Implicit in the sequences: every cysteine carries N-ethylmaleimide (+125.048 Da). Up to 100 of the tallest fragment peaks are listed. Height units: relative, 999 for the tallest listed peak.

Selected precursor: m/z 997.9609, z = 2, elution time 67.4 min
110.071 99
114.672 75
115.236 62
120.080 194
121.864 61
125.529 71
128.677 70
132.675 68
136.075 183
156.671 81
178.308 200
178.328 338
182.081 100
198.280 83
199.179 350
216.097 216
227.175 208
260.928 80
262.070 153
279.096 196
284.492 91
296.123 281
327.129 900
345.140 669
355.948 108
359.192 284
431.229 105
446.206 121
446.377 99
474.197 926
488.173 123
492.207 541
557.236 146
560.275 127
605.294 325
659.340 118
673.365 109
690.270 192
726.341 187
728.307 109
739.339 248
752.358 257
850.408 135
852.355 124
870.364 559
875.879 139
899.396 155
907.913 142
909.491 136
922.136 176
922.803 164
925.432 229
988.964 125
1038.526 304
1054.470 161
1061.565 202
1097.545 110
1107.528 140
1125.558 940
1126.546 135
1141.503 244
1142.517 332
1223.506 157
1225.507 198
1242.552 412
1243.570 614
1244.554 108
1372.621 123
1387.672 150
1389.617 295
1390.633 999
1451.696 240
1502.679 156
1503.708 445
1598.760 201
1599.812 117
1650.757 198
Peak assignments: 182.081: y1, 296.123: y2, 870.364: y8, 1223.506: y11, 227.175: b2, 431.229: b4, 560.275: b5, 673.365: b6, 909.491: b8, 1038.526: b9, 1125.558: b10, 1451.696: b14, 726.341: b14^2+, 1598.760: b15, 850.408: b16^2+, 279.096: y2-17, 852.355: y8-18, 875.879: y16-18^2+, 1061.565: b10-64, 1107.528: b10-18, 199.179: a2, 988.964: p-18^2+, 327.129: int. PGGD, 474.197: int. PGGDF, 110.071: immonium H, 120.080: immonium F, 136.075: immonium Y
Matches:
  ILGM[+15.9949]ELVHESPGGDFTNY | 0.99
Modifications: oxidation on M4; Formula: C88H131N21O30S; Theoretical neutral mass: 1993.9091 Da; Precursor error: -1.0 ppm; Bonds covered: 12 of 17; Neutral mass: 1993.907 Da; Specificity: one end was not made by the enzyme; Residues the ladder does not order: G3-M4, P11-D14

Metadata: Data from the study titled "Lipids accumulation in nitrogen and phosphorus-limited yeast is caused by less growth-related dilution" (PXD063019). Species listed for the study: Yarrowia lipolytica and Rhodotorula toruloides. Conditions of this sample: strain: IFO0880; material: cells; method: label-free data-dependent acquisition, Orbitrap Fusion Lumos. The digestion used trypsin. Fragmentation = HCD.